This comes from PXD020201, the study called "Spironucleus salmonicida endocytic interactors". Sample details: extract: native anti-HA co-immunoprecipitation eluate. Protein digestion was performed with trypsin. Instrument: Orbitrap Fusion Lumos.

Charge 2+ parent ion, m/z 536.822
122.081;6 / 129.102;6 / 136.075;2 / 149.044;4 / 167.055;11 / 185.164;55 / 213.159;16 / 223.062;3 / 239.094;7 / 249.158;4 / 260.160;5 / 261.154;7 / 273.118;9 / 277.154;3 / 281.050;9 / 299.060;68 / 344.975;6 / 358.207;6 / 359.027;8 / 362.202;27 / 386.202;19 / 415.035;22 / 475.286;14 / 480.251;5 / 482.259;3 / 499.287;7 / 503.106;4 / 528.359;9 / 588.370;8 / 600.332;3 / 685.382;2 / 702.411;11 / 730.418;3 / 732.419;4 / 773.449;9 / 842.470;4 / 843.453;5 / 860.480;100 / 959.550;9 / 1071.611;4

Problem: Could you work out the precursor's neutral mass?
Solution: First m/z − 1.00728, then × 2: 1071.629 Da.

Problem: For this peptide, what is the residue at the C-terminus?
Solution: K (lysine).

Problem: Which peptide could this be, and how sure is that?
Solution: LVSANLITNK (99%)

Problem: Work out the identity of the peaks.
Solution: 129.102 (y1-H2O), 185.164 (a2), 213.159 (b2), 261.154 (y2), 273.118 (internal SAN), 362.202 (y3), 386.202 (internal SANL), 475.286 (y4), 588.370 (y5), 685.382 (y6-NH3), 702.411 (y6), 773.449 (y7), 842.470 (y8-H2O), 843.453 (y8-NH3), 860.480 (y8), 959.550 (y9)

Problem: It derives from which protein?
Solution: Ribosomal protein L19 (SS50377_15561, V6LUS5), residues 170 to 179.

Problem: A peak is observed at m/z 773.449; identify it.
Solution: The ion y7 accounts for m/z 773.449: the last 7 residues (ANLITNK), charge 1+.

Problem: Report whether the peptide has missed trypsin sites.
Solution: None were missed.

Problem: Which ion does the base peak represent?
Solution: The peak at m/z 860.480 belongs to y8, i.e. the last 8 residues (SANLITNK), charge 1+.